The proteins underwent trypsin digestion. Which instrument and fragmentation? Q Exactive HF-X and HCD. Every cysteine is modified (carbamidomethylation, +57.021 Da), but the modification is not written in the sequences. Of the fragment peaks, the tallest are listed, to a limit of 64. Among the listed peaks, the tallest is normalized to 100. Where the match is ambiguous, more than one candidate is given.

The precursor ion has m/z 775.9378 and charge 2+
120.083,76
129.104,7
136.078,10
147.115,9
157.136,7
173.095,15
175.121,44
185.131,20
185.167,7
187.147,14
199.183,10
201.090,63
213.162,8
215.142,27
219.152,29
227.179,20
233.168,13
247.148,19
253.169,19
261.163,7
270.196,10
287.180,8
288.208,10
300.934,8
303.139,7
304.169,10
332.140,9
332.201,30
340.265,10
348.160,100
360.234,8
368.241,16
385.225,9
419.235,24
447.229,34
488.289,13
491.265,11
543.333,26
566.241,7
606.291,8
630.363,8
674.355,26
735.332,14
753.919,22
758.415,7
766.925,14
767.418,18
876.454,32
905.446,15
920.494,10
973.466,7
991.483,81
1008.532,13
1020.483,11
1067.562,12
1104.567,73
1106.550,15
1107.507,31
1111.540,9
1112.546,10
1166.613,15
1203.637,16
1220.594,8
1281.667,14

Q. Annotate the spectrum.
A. 175.121 [y1+] | 288.208 [y2+] | 543.333 [y5+] | 920.494 [y8+] | 1067.562 [y9+] | 1281.667 [y11+] | 270.196 [b2+] | 385.225 [b3+] | 1008.532 [b8+] | 253.169 [b2-NH3+] | 766.925 [parent-H2O++] | 767.418 [parent-NH3++] | 120.083 [imm(F)]

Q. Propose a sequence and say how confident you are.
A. IRDVFTFEGTPIR (confidence 0.90)
Another precursor seems to contribute: AEFVIDTTGEALER (2+, m/z 775.90): 201.090 [b2+] | 348.160 [b3+] | 447.229 [b4+] | 488.289 [y4+] | 674.355 [y6+] | 876.454 [y8+] | 991.483 [y9+] | 1104.567 [y10+] | 1203.637 [y11+]